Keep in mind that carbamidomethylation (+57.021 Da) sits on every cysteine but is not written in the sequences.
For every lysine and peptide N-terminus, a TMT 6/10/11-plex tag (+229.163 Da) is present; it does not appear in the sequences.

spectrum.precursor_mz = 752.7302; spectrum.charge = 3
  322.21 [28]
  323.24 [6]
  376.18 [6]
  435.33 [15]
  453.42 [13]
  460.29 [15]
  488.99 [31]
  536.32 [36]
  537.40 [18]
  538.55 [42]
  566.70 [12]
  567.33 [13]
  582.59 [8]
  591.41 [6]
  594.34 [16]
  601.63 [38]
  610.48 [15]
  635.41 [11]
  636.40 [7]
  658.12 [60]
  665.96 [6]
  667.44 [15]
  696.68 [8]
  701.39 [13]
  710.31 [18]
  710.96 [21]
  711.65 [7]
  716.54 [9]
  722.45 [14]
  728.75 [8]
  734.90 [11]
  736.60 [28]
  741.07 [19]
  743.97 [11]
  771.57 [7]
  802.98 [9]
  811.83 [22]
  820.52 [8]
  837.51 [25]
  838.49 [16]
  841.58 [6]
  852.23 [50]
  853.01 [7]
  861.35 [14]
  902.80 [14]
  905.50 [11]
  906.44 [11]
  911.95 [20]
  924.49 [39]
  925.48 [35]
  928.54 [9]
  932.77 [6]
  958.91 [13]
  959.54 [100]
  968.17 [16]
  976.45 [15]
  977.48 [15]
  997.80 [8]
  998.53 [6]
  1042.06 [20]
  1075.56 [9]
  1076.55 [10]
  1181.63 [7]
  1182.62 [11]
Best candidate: NSYPDVAVGSLSDSVTIFR, probability 99%
PTMs: only the fixed ones
Calculated monoisotopic mass: 2255.1637 Da
Error: +2.3 ppm
Bond coverage: 12 of 18
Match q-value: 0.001
Taxon: Homo sapiens
Fragment assignments:
| m/z | ion |
|---|---|
| 322.21 | y2 |
| 435.33 | y3 |
| 488.99 | b7++ |
| 536.32 | y4 |
| 591.41 | y11++ |
| 594.34 | b3 |
| 601.63 | b10-H2O++ |
| 610.48 | b10++ |
| 635.41 | y5 |
| 658.12 | b11-H2O++ |
| 701.39 | b12-H2O++ |
| 710.31 | b12++ |
| 722.45 | y6 |
| 820.52 | y7-NH3 |
| 837.51 | y7 |
| 838.49 | y7 M+1 |
| 852.23 | b15-H2O++ |
| 905.50 | b6 |
| 906.44 | y8-H2O |
| 911.95 | b16++ |
| 924.49 | y8 |
| 968.17 | b17++ |
| 976.45 | b7 |
| 1075.56 | b8 |
| 1181.63 | y11 |

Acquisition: The sample was obtained from Homo sapiens. Recorded for this sample: run type: fraction series; strain: Jurkat; material: cells; health: T-cell acute lymphoblastic leukemia cell line; time: 4 hours; tmt channels: vehicle (DMSO) x3, ALV1 1 µM, ALV2 1 µM; fraction: 3. The protein sample was treated with trypsin for digestion. The measurements used Orbitrap Fusion Lumos as the mass spectrometer and CID for fragmentation. Fragment m/z values are accurate only to about 0.5.